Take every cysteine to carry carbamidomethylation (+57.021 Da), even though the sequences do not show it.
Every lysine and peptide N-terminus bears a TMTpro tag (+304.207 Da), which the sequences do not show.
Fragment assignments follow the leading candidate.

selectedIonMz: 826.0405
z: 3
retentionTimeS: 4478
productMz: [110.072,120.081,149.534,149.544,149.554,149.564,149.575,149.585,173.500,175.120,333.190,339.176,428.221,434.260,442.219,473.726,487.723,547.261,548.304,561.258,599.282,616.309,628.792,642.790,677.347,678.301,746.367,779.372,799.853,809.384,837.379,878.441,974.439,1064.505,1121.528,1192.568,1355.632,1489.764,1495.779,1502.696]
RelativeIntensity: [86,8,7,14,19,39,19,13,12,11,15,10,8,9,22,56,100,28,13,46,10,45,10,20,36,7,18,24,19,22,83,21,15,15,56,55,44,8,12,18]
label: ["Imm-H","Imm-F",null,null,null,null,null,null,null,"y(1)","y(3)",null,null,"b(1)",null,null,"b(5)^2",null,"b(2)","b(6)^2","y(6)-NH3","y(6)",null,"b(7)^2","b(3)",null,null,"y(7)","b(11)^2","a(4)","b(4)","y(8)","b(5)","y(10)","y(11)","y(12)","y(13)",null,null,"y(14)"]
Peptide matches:
- ENECHFYAGGQ(deam)VYPGEASR - 98%
Bonds covered: 14 of 18
Protein's organism: Mus musculus
Neutral mass: 2475.100 Da

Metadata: The analysed material came from Mus musculus. Cells lysed in 2% SDS/TCEP buffer with protease and phosphatase inhibitors, boiled, clarified; protein digested and analysed by LC-MS/MS on an Orbitrap Fusion, likely isobaric-labelled multiplexes with peptide fractions. Protease for the digest: trypsin. Run on Orbitrap Fusion, fragmented with HCD.